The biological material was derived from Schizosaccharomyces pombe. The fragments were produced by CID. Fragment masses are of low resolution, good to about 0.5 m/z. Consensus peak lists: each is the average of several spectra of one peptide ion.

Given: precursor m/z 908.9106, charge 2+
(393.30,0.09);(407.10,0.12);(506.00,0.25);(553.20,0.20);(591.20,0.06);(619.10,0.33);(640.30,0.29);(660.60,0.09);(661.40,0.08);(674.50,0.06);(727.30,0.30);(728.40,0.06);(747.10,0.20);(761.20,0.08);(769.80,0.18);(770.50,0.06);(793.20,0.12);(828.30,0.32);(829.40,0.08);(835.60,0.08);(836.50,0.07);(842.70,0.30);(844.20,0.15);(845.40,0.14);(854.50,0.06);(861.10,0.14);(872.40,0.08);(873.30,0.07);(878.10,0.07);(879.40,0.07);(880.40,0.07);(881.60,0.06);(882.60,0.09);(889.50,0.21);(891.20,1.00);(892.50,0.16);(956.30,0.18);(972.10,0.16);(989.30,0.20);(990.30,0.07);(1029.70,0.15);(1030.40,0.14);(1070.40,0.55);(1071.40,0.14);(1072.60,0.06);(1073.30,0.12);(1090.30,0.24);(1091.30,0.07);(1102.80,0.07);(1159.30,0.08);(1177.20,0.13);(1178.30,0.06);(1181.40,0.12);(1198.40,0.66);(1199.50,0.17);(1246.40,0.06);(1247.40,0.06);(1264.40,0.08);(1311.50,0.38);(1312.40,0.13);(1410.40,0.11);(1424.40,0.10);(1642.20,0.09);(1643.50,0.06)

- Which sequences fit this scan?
  * MFQVIQNQTSSC[Carbamidomethyl]SMR: 99%

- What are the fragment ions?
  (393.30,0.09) y(3);(407.10,0.12) b(3);(506.00,0.25) b(4);(553.20,0.20) y(4);(591.20,0.06) a(5);(619.10,0.33) b(5);(640.30,0.29) y(5);(660.60,0.09) ?;(661.40,0.08) ?;(674.50,0.06) ?;(727.30,0.30) y(6);(728.40,0.06) y(6) M+1;(747.10,0.20) b(6);(761.20,0.08) ?;(769.80,0.18) y(13)(2+);(770.50,0.06) ?;(793.20,0.12) ?;(828.30,0.32) y(7);(829.40,0.08) y(7) M+1;(835.60,0.08) ?;(836.50,0.07) ?;(842.70,0.30) ?;(844.20,0.15) b(7)-NH3;(845.40,0.14) ?;(854.50,0.06) ?;(861.10,0.14) b(7);(872.40,0.08) ?;(873.30,0.07) ?;(878.10,0.07) ?;(879.40,0.07) ?;(880.40,0.07) ?;(881.60,0.06) ?;(882.60,0.09) ?;(889.50,0.21) ?;(891.20,1.00) ?;(892.50,0.16) ?;(956.30,0.18) y(8);(972.10,0.16) ?;(989.30,0.20) b(8);(990.30,0.07) b(8) M+1;(1029.70,0.15) ?;(1030.40,0.14) ?;(1070.40,0.55) y(9);(1071.40,0.14) y(9) M+1;(1072.60,0.06) ?;(1073.30,0.12) b(9)-NH3;(1090.30,0.24) b(9);(1091.30,0.07) b(9) M+1;(1102.80,0.07) ?;(1159.30,0.08) b(10)-H2O;(1177.20,0.13) ?;(1178.30,0.06) ?;(1181.40,0.12) y(10)-NH3;(1198.40,0.66) y(10);(1199.50,0.17) y(10) M+1;(1246.40,0.06) b(11)-H2O;(1247.40,0.06) ?;(1264.40,0.08) b(11);(1311.50,0.38) y(11);(1312.40,0.13) y(11) M+1;(1410.40,0.11) y(12);(1424.40,0.10) b(12);(1642.20,0.09) ?;(1643.50,0.06) ?

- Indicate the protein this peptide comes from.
  Small ribosomal subunit protein eS1B (rps102, O94438), residues 168 to 182.

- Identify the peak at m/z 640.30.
  It is y(5) at m/z 640.30: the last 5 residues (SCSMR), charge 1+.